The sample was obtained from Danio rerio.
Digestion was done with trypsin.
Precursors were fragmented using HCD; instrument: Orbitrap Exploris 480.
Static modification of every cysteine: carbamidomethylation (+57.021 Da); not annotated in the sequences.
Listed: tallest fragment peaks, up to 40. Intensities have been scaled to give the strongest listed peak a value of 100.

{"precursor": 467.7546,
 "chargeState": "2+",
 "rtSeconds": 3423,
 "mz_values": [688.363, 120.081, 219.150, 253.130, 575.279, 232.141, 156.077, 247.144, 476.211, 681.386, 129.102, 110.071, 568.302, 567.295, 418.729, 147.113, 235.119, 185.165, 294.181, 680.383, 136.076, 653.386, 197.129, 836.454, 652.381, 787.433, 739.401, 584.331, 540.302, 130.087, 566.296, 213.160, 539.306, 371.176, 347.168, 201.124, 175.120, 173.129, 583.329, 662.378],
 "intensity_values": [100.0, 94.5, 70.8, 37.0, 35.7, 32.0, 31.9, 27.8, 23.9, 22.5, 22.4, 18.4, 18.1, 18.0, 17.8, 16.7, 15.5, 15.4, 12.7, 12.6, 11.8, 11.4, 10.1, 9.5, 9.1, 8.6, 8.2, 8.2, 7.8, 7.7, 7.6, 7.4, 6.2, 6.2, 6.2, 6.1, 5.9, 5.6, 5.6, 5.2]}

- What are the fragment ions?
  175.12 y1 +R | 232.14 y2 +G | 347.17 y3 +D | 476.21 y4 +E | 575.28 y5 +V | 688.36 y6 +L | 787.43 y7 +V | 247.14 b2 +FV | 219.15 a2 | 185.17 int(VL-CO) | 213.16 int(VL) | 120.08 Imm-F

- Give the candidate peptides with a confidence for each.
  - FVLVEDGR (99%)

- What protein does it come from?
  Starch-binding domain-containing protein 1 (stbd1, A0A8M1PYN9), residues 496 to 503.

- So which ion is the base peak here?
  The ion at m/z 688.363 is y6, corresponding to the last 6 residues (LVEDGR), charge 1+.

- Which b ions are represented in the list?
  b2.

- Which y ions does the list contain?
  y1, y2, y3, y4, y5, y6 and y7.